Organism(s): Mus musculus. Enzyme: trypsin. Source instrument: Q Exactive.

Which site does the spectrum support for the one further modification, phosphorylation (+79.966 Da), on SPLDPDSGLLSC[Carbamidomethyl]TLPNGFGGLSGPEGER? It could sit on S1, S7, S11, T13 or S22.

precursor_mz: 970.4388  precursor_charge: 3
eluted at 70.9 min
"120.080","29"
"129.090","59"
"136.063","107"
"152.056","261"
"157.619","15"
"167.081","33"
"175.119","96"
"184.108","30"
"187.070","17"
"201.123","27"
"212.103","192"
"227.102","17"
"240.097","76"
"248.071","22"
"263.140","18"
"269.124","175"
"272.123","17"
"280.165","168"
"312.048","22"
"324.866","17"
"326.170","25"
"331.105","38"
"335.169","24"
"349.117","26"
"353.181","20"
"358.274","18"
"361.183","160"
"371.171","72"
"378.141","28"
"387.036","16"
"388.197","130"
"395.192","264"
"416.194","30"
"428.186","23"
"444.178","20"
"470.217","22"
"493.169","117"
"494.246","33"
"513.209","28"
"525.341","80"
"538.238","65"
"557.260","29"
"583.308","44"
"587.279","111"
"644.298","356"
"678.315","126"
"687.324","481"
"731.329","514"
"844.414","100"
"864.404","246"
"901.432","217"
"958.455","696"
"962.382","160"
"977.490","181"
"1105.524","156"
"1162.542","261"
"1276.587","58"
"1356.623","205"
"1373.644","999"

Localization to S1 is in line with b3 at 378.141 and b4 at 493.169; localization to S7 is not. A modification at S1 accounts for b3 at 378.141, b4 at 493.169 and b9 at 962.382, whereas one at S11 does not. Checked against b3 at 378.141, b4 at 493.169 and b9 at 962.382: S1 fits, no fit for T13. The peptide is S[Phospho]PLDPDSGLLSC[Carbamidomethyl]TLPNGFGGLSGPEGER; the site is S1.

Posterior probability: 99%
Ion assignments: y1 175.12; y3 361.18; y5 587.28; y6 644.30; y7 731.33; y8 844.41; y9 901.43; y10 958.46; y11 1105.52; y12 1162.54; y13 1276.59; y14 1373.64; y14²⁺ 687.32; b3 378.14; b4 493.17; b9 962.38; y14-NH3 1356.62; y14-H2O²⁺ 678.32; b2-H3PO4 167.08; b3-H3PO4 280.17; b4-H3PO4 395.19; b9-H3PO4 864.40; b10-H3PO4 977.49; internal-PN-CO 184.11; internal-EG 187.07; internal-LS 201.12; internal-PN 212.10; internal-PE 227.10; internal-SC[Carbamidomethyl] 248.07; internal-PNG 269.12; internal-PLD 326.17; internal-SC[Carbamidomethyl]T-H2O 331.11; internal-SC[Carbamidomethyl]T 349.12; internal-PNGF 416.19; internal-PDSGLL 583.31; immonium F 120.08